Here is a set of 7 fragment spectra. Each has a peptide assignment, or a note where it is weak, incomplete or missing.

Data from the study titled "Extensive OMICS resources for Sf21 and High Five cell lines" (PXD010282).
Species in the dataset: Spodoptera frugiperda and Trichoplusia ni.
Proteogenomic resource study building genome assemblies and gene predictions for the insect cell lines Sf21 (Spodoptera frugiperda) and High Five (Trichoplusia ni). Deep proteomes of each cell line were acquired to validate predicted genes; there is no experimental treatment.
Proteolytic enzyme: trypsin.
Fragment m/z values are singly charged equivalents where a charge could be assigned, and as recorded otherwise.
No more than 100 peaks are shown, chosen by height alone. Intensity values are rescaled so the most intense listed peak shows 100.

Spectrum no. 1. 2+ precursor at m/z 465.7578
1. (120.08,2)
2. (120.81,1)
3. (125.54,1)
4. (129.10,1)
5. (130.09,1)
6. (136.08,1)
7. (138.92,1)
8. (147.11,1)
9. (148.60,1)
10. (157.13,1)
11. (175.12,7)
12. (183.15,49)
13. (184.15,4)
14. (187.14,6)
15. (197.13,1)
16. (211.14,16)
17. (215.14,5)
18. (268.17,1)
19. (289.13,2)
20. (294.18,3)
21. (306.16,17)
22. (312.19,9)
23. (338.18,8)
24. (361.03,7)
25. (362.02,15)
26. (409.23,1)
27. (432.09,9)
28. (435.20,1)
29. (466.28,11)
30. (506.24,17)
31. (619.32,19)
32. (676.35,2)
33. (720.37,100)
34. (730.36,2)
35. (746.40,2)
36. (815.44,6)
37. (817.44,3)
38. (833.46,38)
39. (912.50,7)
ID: PLTIAEMR (99%)
Labelled peaks: [(175.12, "y1"), (306.16, "y2"), (435.20, "y3"), (506.24, "y4"), (619.32, "y5"), (720.37, "y6"), (833.46, "y7"), (211.14, "b2"), (312.19, "b3"), (289.13, "y2-NH3"), (815.44, "y7-H2O"), (294.18, "b3-H2O"), (183.15, "a2"), (187.14, "int LT-CO"), (197.13, "int LT-H2O"), (215.14, "int LT"), (184.15, "a2 13C")]

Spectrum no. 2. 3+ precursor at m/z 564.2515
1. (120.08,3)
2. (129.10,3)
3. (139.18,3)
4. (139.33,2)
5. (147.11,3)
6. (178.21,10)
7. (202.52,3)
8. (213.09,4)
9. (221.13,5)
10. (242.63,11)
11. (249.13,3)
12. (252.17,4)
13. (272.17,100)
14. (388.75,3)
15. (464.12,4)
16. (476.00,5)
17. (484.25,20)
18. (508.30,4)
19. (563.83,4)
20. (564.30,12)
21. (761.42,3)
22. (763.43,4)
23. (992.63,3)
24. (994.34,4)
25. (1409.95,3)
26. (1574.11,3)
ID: GMNDLC[+57.0215]GMDLVPDPR selected as M+1 (60%); or anything else (40%)
Labelled peaks: [(272.17, "y2"), (484.25, "y4"), (242.63, "y4²⁺"), (994.34, "b9"), (213.09, "int PD")]

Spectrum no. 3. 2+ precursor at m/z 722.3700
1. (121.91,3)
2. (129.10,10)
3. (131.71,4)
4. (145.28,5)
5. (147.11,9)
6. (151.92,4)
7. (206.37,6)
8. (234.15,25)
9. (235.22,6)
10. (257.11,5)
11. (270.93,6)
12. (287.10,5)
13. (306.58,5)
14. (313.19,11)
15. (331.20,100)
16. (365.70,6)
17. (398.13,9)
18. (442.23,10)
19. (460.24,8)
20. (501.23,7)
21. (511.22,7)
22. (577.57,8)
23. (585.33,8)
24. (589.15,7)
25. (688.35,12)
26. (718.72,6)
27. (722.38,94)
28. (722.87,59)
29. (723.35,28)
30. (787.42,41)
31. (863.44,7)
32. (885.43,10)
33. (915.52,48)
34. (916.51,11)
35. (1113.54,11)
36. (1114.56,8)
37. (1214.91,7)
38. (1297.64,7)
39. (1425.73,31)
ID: EGN[+0.9840]NIKVEVEPSK (65%); or EGNN[+0.9840]IKVEVEPSK (30%)
Labelled peaks under the best match: [(147.11, "y1"), (234.15, "y2"), (331.20, "y3"), (460.24, "y4"), (688.35, "y6"), (787.42, "y7"), (915.52, "y8"), (885.43, "b8"), (1113.54, "b10"), (1297.64, "b12"), (129.10, "y1-H2O"), (313.19, "y3-H2O"), (442.23, "y4-H2O"), (398.13, "b4-H2O"), (511.22, "b5-H2O")]

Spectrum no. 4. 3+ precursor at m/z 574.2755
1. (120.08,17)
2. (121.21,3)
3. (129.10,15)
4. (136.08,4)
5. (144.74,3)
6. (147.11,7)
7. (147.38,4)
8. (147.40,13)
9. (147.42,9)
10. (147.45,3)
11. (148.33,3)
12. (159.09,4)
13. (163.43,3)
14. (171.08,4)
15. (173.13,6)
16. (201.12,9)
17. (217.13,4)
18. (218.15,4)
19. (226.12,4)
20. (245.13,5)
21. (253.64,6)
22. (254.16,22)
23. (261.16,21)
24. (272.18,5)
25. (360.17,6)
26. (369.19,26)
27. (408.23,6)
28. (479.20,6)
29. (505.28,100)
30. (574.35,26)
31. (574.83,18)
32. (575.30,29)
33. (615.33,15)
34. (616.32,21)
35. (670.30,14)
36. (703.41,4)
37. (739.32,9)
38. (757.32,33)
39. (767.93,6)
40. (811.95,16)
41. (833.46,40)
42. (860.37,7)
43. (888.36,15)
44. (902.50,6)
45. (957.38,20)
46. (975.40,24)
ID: RPN[+0.9840]WDSMSLQPFNK (98%)
Labelled peaks: [(147.11, "y1"), (261.16, "y2"), (408.23, "y3"), (505.28, "y4"), (833.46, "y7"), (254.16, "b2"), (369.19, "b3"), (670.30, "b5"), (757.32, "b6"), (888.36, "b7"), (975.40, "b8"), (129.10, "y1-H2O"), (616.32, "y5-NH3"), (739.32, "b6-H2O"), (957.38, "b8-H2O"), (479.20, "b8-H2O²⁺"), (860.37, "a7"), (173.13, "int SL-CO"), (201.12, "int SL"), (217.13, "int PF-CO"), (226.12, "int QP"), (245.13, "int PF"), (120.08, "immonium F"), (159.09, "immonium W")]

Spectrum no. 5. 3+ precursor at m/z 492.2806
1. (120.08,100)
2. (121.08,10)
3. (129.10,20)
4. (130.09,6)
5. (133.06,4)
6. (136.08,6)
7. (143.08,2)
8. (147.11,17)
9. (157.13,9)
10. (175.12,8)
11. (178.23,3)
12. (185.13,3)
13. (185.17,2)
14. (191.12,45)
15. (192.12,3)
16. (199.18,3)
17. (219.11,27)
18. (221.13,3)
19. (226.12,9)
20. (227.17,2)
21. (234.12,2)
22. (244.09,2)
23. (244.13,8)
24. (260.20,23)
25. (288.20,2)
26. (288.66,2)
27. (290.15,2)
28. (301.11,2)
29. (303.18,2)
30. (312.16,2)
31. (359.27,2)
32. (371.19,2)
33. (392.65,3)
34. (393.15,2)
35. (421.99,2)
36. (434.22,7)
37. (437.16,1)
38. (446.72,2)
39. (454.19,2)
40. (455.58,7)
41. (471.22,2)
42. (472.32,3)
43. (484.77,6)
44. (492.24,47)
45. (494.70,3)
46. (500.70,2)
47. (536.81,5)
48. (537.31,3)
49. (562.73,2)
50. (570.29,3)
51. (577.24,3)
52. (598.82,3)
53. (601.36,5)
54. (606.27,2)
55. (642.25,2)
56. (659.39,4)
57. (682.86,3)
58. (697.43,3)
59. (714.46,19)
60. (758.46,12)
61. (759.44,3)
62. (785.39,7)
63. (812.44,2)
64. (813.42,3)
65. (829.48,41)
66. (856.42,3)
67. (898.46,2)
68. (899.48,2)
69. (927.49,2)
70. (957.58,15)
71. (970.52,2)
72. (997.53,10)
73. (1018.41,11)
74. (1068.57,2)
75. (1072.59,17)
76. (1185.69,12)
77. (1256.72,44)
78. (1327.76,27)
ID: FAALDKN[+0.9840]NQLVIK (95%)
Labelled peaks: [(147.11, "y1"), (260.20, "y2"), (359.27, "y3"), (714.46, "y6"), (829.48, "y7"), (957.58, "y8"), (1072.59, "y9"), (1185.69, "y10"), (1256.72, "y11"), (1327.76, "y12"), (219.11, "b2"), (290.15, "b3"), (129.10, "y1-H2O"), (130.09, "y1-NH3"), (697.43, "y6-NH3"), (812.44, "y7-NH3"), (191.12, "a2"), (143.08, "int AA"), (157.13, "int AL-CO"), (185.13, "int AL"), (244.13, "int DK"), (371.19, "int AALD"), (471.22, "int N[+0.9840]NQL"), (120.08, "immonium F"), (121.08, "immonium F 13C"), (192.12, "a2 13C")]

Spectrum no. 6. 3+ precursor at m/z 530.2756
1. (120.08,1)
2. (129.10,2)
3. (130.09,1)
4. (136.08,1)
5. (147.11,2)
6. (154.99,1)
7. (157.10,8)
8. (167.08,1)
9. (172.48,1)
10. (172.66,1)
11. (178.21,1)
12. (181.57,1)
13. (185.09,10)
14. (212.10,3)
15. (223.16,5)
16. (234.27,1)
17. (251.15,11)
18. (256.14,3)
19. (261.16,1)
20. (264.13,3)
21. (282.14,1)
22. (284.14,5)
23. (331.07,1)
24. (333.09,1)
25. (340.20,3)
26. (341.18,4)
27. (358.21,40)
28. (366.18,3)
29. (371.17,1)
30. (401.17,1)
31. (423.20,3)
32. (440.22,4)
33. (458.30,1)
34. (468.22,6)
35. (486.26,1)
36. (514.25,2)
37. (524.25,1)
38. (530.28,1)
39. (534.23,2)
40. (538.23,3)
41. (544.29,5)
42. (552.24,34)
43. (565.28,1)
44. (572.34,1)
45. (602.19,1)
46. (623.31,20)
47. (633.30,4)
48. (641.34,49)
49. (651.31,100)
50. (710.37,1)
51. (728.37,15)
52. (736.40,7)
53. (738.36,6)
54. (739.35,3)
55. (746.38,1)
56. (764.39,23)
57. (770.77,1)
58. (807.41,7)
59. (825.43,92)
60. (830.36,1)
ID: HLN[+0.9840]GEVIPSPWPNK (99%)
Labelled peaks: [(147.11, "y1"), (261.16, "y2"), (358.21, "y3"), (544.29, "y4"), (641.34, "y5"), (728.37, "y6"), (825.43, "y7"), (251.15, "b2"), (366.18, "b3"), (423.20, "b4"), (212.10, "b4²⁺"), (552.24, "b5"), (651.31, "b6"), (764.39, "b7"), (129.10, "y1-H2O"), (130.09, "y1-NH3"), (340.20, "y3-H2O"), (341.18, "y3-NH3"), (264.13, "y4-NH3²⁺"), (710.37, "y6-H2O"), (807.41, "y7-H2O"), (534.23, "b5-H2O"), (633.30, "b6-H2O"), (746.38, "b7-H2O"), (223.16, "a2"), (524.25, "a5"), (623.31, "a6"), (736.40, "a7"), (157.10, "int PS-CO"), (167.08, "int PS-H2O"), (185.09, "int PS"), (256.14, "int PW-CO"), (282.14, "int PSP"), (284.14, "int PW"), (371.17, "int SPW"), (401.17, "int N[+0.9840]GEV"), (468.22, "int PSPW"), (565.28, "int PSPWP")]

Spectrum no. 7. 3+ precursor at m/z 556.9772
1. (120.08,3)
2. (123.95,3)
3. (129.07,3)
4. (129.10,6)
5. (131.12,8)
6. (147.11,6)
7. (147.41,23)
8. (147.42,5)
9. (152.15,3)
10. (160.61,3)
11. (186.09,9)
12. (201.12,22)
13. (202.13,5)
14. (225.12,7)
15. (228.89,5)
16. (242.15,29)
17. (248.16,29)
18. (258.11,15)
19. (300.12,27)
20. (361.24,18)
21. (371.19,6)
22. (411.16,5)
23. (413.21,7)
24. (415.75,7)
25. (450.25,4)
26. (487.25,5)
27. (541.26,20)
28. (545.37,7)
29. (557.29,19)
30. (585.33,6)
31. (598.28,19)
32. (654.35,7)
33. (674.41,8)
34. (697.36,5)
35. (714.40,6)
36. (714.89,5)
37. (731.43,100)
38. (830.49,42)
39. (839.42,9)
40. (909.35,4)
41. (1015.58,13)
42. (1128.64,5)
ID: LQPSDLGQVGEAIITK (99%)
Labelled peaks: [(147.11, "y1"), (248.16, "y2"), (361.24, "y3"), (545.37, "y5"), (674.41, "y6"), (731.43, "y7"), (830.49, "y8"), (415.75, "y8²⁺"), (1015.58, "y10"), (714.40, "y14²⁺"), (242.15, "b2"), (541.26, "b5"), (654.35, "b6"), (839.42, "b8"), (129.10, "y1-H2O"), (225.12, "b2-NH3"), (186.09, "int GQ"), (258.11, "int GEA"), (300.12, "int PSD"), (371.19, "int GEAI"), (413.21, "int PSDL"), (598.28, "int PSDLGQ"), (714.89, "y14²⁺ 13C")]